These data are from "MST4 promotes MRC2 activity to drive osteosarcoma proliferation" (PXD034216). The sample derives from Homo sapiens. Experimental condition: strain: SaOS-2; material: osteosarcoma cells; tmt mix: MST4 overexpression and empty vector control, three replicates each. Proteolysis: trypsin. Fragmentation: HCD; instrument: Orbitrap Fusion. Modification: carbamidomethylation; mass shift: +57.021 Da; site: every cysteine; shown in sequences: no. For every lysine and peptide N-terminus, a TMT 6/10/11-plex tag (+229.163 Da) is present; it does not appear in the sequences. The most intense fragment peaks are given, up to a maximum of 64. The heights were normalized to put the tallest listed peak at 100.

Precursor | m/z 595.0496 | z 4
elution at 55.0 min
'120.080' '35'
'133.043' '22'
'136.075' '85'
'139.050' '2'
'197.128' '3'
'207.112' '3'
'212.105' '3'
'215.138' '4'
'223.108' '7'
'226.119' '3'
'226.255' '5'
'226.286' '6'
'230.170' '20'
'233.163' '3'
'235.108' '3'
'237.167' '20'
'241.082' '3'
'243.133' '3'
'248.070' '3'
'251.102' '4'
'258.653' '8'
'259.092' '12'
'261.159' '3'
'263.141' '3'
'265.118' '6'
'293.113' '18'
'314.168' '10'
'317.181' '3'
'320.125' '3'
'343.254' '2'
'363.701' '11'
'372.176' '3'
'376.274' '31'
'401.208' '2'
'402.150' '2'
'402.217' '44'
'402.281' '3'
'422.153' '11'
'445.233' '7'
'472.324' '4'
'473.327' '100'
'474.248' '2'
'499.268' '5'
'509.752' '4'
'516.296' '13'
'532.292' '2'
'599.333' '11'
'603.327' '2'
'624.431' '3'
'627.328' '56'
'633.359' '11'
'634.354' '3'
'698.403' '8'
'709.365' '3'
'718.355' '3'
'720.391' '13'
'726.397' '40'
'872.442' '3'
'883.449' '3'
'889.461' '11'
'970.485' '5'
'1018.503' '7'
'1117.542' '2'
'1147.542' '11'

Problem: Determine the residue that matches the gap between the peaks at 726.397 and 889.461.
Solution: The step is 163.064; tyrosine (Y) has residue mass 163.063 and matches it.

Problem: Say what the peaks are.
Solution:
* 120.08 = immonium F
* 133.04 = immonium C(cam)
* 136.08 = immonium Y
* 207.11 = internal FS-CO
* 215.14 = internal EL-CO
* 223.11 = internal SY-CO
* 226.12 = internal PQ
* 230.17 = intact tag
* 233.16 = internal LF-CO
* 235.11 = internal FS
* 237.17 = y2++
* 241.08 = internal EE-H2O
* 243.13 = internal EL
* 248.07 = internal SC
* 251.10 = internal SY
* 259.09 = internal EE
* 261.16 = internal LF
* 265.12 = internal YE-CO
* 293.11 = internal YE
* 317.18 = y3++
* 372.18 = internal EEL
* 376.27 = y1
* 402.22 = b2
* 422.15 = internal YEE
* 473.33 = y2
* 499.27 = b3
* 599.33 = a4
* 627.33 = b4
* 633.36 = y3
* 698.40 = a5
* 709.37 = b5-NH3
* 720.39 = y4
* 726.40 = b5
* 872.44 = b6-NH3
* 883.45 = y5
* 889.46 = b6
* 970.49 = y6
* 1018.50 = b7
* 1117.54 = y7
* 1147.54 = b8

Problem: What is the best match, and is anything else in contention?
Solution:
- GDPQVYEELFSYSCPK - 0.99

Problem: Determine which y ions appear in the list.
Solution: y1, y2, y3, y4, y5, y6 and y7.

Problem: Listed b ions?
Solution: b2, b3, b4, b5, b6, b7 and b8.